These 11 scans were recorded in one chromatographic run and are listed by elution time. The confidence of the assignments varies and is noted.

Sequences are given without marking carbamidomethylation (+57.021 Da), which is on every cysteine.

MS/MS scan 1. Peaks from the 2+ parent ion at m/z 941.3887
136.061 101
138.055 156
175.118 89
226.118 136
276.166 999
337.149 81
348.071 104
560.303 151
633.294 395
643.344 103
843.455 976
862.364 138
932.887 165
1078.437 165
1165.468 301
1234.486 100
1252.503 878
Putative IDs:
* EEENKSSSEGGDAGNDTR (prob. 90%)
Theoretical neutral mass: 1880.7620 Da; Precursor error: +0.4 ppm; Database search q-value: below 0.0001; Order not fixed by the main ion series: E1-K5, S8-E9, G10-D12, A13-D16
Annotated peaks: 175.118 is y1+, 276.166 is y2+, 633.294 is y6+, 862.364 is y9+, 1078.437 is y11+, 1165.468 is y12+, 1252.503 is y13+, 1234.486 is y13-H2O+

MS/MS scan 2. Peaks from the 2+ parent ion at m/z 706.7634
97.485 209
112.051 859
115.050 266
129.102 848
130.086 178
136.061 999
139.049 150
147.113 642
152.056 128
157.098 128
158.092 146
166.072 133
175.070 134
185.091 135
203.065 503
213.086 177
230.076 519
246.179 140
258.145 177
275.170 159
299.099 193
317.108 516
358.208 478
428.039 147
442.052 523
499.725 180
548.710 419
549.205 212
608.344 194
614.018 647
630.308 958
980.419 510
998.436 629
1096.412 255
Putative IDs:
* GGDSPDSS[Phospho]PEEQK (prob. 70%)
* GGDSPDS[Phospho]SPEEQK (prob. 30%)
Annotated peaks (first sequence): 147.113 is y1+, 275.170 is y2+, 630.308 is y5+, 1096.412 is y9+, 548.710 is y9++, 115.050 is b2+, 230.076 is b3+, 317.108 is b4+, 129.102 is y1-H2O+, 130.086 is y1-NH3+, 258.145 is y2-NH3+, 998.436 is y9-H3PO4+, 499.725 is y9-H3PO4++, 299.099 is b4-H2O+, 157.098 is int SP-CO, 175.070 is int DS-CO, 185.091 is int SP, 203.065 is int DS, 213.086 is int PD

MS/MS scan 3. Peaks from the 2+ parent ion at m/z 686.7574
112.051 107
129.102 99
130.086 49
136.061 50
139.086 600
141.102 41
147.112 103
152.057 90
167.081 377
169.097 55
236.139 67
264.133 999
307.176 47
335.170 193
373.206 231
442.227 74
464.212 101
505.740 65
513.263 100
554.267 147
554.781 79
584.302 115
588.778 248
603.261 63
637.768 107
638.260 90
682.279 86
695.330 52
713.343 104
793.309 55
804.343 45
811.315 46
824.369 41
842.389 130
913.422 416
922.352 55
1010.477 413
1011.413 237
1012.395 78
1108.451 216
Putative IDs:
* S[Phospho]PPAEEAAS[Phospho]PEK (prob. 99%)
Theoretical neutral mass: 1371.4997 Da; Precursor error: +0.4 ppm; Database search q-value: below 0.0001; Order not fixed by the main ion series: A4-E5, A7-S9, P10-E11
Annotated peaks: 147.112 is y1+, 373.206 is y3+, 682.279 is y6+, 811.315 is y7+, 1011.413 is y9+, 1108.451 is y10+, 603.261 is y11++, 129.102 is y1-H2O+, 130.086 is y1-NH3+, 442.227 is y4-H3PO4+, 513.263 is y5-H3PO4+, 584.302 is y6-H3PO4+, 713.343 is y7-H3PO4+, 793.309 is y7-H2O+, 842.389 is y8-H3PO4+, 922.352 is y8-H2O+, 913.422 is y9-H3PO4+, 1010.477 is y10-H3PO4+, 505.740 is y10-H3PO4++, 554.267 is y11-H3PO4++, 167.081 is b2-H3PO4+, 264.133 is b3-H3PO4+, 335.170 is b4-H3PO4+, 464.212 is b5-H3PO4+, 637.768 is p-H3PO4++, 141.102 is int PA-CO, 169.097 is int PA

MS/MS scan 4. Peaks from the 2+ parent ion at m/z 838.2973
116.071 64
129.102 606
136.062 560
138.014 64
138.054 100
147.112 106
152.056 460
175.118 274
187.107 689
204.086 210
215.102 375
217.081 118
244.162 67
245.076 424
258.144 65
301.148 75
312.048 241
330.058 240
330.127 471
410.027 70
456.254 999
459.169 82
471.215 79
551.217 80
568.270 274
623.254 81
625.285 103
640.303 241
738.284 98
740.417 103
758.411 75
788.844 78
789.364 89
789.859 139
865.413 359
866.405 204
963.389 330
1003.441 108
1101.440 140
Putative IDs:
* DVDESS[Phospho]PQDS[Phospho]PPSR (prob. 75%)
* DVDES[Phospho]SPQDS[Phospho]PPSR (prob. 25%)
Annotated peaks (first sequence): 175.118 is y1+, 456.254 is y4+, 623.254 is y5+, 738.284 is y6+, 963.389 is y8+, 215.102 is b2+, 330.127 is b3+, 459.169 is b4+, 640.303 is y6-H3PO4+, 865.413 is y8-H3PO4+, 187.107 is a2+, 217.081 is int ES, 245.076 is int DE

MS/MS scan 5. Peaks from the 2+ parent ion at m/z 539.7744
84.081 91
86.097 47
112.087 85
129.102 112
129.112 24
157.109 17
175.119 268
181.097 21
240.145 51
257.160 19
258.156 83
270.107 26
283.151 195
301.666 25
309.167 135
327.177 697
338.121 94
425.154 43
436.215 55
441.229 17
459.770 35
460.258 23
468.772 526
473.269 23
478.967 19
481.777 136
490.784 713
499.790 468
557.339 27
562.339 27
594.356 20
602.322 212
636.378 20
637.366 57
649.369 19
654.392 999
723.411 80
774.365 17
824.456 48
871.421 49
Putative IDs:
* RTS[Phospho]PPVSVR (prob. 95%)
Theoretical neutral mass: 1077.5332 Da; Precursor error: +1.0 ppm; Order not fixed by the main ion series: R1-T2, P5-V8
Annotated peaks: 175.119 is y1+, 557.339 is y5+, 654.392 is y6+, 258.156 is b2+, 425.154 is b3+, 157.109 is y1-H2O+, 257.160 is y2-NH3+, 636.378 is y6-H2O+, 637.366 is y6-NH3+, 723.411 is y7-H3PO4+, 824.456 is y8-H3PO4+, 240.145 is b2-H2O+, 327.177 is b3-H3PO4+, 129.112 is a1+, 490.784 is p-H3PO4++, 112.087 is imm R-NH3

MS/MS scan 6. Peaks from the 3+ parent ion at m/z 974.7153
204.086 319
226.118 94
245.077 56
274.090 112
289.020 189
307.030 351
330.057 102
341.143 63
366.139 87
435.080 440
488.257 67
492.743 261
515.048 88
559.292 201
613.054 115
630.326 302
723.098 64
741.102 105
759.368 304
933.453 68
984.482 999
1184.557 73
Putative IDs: unidentified

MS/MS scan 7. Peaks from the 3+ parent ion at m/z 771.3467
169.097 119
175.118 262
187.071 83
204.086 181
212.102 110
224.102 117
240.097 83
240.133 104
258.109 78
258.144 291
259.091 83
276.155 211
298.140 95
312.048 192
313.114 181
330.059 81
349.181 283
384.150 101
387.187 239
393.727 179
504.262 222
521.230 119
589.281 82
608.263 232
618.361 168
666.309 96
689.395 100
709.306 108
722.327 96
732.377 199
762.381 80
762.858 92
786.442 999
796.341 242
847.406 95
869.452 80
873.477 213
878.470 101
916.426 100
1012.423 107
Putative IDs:
* SSS[Phospho]PGAGGGHSTSTSTSPATTLQR (prob. 15%)
* SSSPGAGGGHSTSTS[Phospho]TSPATTLQR (prob. 10%)
* SSSPGAGGGHSTS[Phospho]TSTSPATTLQR (prob. 10%)
* SSSPGAGGGHS[Phospho]TSTSTSPATTLQR (prob. 5%)
* anything else (prob. 60%)
Annotated peaks (first sequence): 175.118 is y1+, 618.361 is y5+, 689.395 is y6+, 786.442 is y7+, 393.727 is y7++, 873.477 is y8+

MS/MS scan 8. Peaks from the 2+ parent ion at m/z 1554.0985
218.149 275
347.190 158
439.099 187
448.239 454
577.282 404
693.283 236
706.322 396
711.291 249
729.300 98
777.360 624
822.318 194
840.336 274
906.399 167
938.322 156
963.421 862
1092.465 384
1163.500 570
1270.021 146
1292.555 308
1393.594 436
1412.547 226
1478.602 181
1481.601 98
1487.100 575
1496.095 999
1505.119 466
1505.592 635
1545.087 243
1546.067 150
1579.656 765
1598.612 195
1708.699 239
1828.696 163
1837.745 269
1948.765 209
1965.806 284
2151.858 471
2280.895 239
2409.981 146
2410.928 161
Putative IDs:
* EGSS[Phospho]EKEEGEQEEGETEAEGEAEETEAK (prob. 55%)
* EGS[Phospho]SEKEEGEQEEGETEAEGEAEETEAK (prob. 45%)
Annotated peaks (first sequence): 218.149 is y2+, 347.190 is y3+, 448.239 is y4+, 577.282 is y5+, 706.322 is y6+, 777.360 is y7+, 906.399 is y8+, 963.421 is y9+, 1092.465 is y10+, 1163.500 is y11+, 1292.555 is y12+, 1393.594 is y13+, 1579.656 is y15+, 1708.699 is y16+, 1837.745 is y17+, 1965.806 is y18+, 2151.858 is y20+, 2280.895 is y21+, 1505.592 is y14-NH3+, 1948.765 is y18-NH3+, 729.300 is b7-H3PO4+, 1505.119 is p-H3PO4++, 1545.087 is p-H2O++

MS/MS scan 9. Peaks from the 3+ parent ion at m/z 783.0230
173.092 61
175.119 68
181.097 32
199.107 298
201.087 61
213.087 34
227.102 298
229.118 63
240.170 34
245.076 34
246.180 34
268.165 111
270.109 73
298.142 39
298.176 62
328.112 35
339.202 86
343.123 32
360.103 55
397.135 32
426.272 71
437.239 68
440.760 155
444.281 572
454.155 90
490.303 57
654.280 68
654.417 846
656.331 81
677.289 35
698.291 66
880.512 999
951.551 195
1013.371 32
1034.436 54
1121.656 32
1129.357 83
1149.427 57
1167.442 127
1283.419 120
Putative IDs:
* GSSEES[Phospho]LDEDPGLAPEPLPTVK (prob. 45%)
* GSS[Phospho]EESLDEDPGLAPEPLPTVK (prob. 25%)
* GS[Phospho]SEESLDEDPGLAPEPLPTVK (prob. 20%)
Annotated peaks (first sequence): 246.180 is y2+, 444.281 is y4+, 654.417 is y6+, 880.512 is y8+, 440.760 is y8++, 951.551 is y9+, 1121.656 is y11+, 1129.357 is b10+, 1283.419 is b12+, 426.272 is y4-H2O+, 343.123 is b4-H2O+, 181.097 is int PT-H2O, 199.107 is int PT, 213.087 is int DP, 227.102 is int PE, 229.118 is int LD, 245.076 is int DE, 268.165 is int PGL, 270.109 is int DPG, 298.176 is int PTV, 339.202 is int PGLA, 360.103 is int DED, 437.239 is int PEPL

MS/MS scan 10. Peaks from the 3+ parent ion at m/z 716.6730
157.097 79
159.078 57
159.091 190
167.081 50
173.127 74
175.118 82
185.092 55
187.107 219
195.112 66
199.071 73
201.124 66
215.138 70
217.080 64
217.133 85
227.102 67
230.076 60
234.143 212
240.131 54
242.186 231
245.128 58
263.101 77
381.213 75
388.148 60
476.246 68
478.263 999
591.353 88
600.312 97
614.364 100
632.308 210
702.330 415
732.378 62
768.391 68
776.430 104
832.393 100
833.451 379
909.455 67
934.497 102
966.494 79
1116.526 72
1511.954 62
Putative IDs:
* KLS[Phospho]LGQYDNDTGGQLPFSK (prob. 75%)
* KLSLGQY[Phospho]DNDTGGQLPFSK (prob. 10%)
Annotated peaks (first sequence): 234.143 is y2+, 381.213 is y3+, 478.263 is y4+, 591.353 is y5+, 776.430 is y7+, 833.451 is y8+, 934.497 is y9+, 242.186 is b2+, 1116.526 is b10-H3PO4+, 159.078 is int TG, 199.071 is int DT-H2O, 217.080 is int DT, 217.133 is int PF-CO, 230.076 is int DN, 245.128 is int PF, 388.148 is int NDTG

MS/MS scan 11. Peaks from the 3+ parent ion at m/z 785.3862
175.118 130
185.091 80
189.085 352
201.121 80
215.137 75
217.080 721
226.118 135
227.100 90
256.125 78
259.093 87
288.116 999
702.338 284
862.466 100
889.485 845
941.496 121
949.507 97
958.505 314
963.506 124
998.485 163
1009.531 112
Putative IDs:
* SEAAPASLEGGSLKS[Phospho]PPPFLYR (prob. 85%)
* anything else (prob. 15%)
Theoretical neutral mass: 2353.1355 Da; Precursor error: +0.5 ppm; Order not fixed by the main ion series: S1-E2, P5-S15, P16-Y21
Annotated peaks: 175.118 is y1+, 889.485 is y7+, 998.485 is y18++, 217.080 is b2+, 288.116 is b3+, 958.505 is y8-H3PO4+, 949.507 is y18-H3PO4++, 189.085 is a2+, 201.121 is int SL, 256.125 is int PAS

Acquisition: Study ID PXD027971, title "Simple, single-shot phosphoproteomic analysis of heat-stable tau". The study covers Macaca mulatta and Rattus norvegicus. The sample: material: dorsolateral prefrontal cortex; time: 19.5 years of age; age group: aged, low tau phosphorylation; extract: heat-stable fraction, TiO2 phosphopeptide enrichment. Protein cleavage by trypsin. Acquisition was done on Q Exactive.